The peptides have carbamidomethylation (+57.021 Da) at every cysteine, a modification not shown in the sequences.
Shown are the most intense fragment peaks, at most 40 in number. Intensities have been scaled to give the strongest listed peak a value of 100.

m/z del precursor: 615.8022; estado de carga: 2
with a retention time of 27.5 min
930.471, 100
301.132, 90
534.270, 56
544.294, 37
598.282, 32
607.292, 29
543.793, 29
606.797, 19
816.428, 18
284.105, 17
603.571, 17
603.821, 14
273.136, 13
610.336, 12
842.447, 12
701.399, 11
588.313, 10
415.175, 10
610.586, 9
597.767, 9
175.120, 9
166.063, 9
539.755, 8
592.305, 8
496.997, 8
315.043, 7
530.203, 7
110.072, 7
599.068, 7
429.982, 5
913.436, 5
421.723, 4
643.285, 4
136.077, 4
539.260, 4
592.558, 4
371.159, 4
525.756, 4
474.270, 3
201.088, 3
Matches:
#1 YHNDLNAVER (99%)
Modified residues: none; Theoretical neutral mass: 1229.5789 Da; Matched intensity: 61%; Bonds covered: 7 of 9; Taxon: Homo sapiens; Observed mass: 1229.590 Da
Fragment assignments: 930.471 y8; 301.132 b2; 534.270 y9²⁺; 607.292 precursor-NH3²⁺; 606.797 precursor-H2O²⁺; 816.428 y7; 273.136 a2; 701.399 y6; 588.313 y5; 415.175 b3; 175.120 y1; 530.203 b4; 110.072 immonium H; 913.436 y8-NH3; 643.285 b5; 136.077 immonium Y; 525.756 y9-NH3²⁺; 474.270 y4

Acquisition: The origin of the sample is Homo sapiens. Fragmentation was done with HCD.